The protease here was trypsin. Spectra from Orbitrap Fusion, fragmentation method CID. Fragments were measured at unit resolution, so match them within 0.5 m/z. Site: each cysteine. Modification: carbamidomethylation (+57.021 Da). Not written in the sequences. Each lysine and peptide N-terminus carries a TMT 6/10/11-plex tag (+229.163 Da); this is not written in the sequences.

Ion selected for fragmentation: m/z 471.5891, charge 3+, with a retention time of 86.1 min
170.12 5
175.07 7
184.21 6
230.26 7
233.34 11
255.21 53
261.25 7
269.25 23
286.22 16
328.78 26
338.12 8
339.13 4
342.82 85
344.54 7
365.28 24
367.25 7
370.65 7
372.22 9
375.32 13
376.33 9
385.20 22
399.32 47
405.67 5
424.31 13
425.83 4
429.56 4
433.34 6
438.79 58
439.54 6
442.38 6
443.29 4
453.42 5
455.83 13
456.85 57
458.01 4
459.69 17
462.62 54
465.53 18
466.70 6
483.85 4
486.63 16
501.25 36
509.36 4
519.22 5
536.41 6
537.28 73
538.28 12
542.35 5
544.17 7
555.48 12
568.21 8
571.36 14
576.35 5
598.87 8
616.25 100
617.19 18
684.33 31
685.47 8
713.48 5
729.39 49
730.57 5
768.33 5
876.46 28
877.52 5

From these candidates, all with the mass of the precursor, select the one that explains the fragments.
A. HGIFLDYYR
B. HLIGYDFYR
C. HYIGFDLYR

A = HGIFLDYYR.

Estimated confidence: near certain
Marked peaks: 175.07 y1 | 338.12 y2 | 501.25 y3 | 616.25 y4 | 729.39 y5 | 365.28 y5++ | 876.46 y6 | 438.79 y6++ | 367.25 b1 | 184.21 b1++ | 424.31 b2 | 537.28 b3 | 269.25 b3++ | 684.33 b4 | 342.82 b4++ | 399.32 b5++ | 456.85 b6++ | 509.36 a3 | 617.19 y4 iso1 | 685.47 b4 iso1 | 730.57 y5 iso1 | 877.52 y6 iso1